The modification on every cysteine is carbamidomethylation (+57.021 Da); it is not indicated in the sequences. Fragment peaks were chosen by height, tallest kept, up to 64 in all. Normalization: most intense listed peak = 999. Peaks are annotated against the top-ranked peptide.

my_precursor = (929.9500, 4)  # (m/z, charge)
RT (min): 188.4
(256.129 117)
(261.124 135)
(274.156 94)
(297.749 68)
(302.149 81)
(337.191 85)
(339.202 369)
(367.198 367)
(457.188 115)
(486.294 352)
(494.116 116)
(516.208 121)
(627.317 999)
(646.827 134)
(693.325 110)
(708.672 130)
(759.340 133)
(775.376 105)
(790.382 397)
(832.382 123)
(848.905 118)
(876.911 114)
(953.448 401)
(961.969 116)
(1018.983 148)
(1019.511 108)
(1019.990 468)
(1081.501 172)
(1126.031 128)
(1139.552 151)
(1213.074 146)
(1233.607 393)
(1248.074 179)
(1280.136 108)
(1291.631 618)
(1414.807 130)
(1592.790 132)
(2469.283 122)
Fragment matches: 367.198 y3 +YGK, 627.317 y5 +PY, 790.382 y6 +Y, 953.448 y7 +Y, 1081.501 y8 +Q, 1291.631 y10 +PL, 1592.790 y13 +PGF, 1280.136 y22++, 516.208 b4, 759.340 b6 +KD, 693.325 b12++, 876.911 b15++ +YFG, 961.969 b17++ +LG, 1018.983 b18++ +N, 708.672 b19+++ +S, 1139.552 b21++ +PG, 1213.074 b22++ +F, 261.124 internal YP, 302.149 internal PGF, 339.202 internal PLQ
Ranked matches:
1. RDEDKDKVGNVEYFGLGNSPGFPLQYYPYYGK as its M+1 isotope (90%)
Mods: none; Molecular formula: C172H243N41O52; Theoretical neutral mass: 3714.7631 Da; Bonds covered: 15 of 31; Source protein: Sodium/potassium-transporting ATPase subunit beta-1 (ATP1B1, P05026); Position in protein: 217-248; Measured neutral mass: 3715.771 Da (M+1 peak)

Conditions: The origin of the sample is Homo sapiens. Experimental condition: material: colon mucosa biopsy (sigmoid); clinical group: healthy control; method: nanoLC C18, Q Exactive Plus, positive DDA, label-free. Cleavage enzyme: trypsin. The technique used to fragment the peptides was HCD.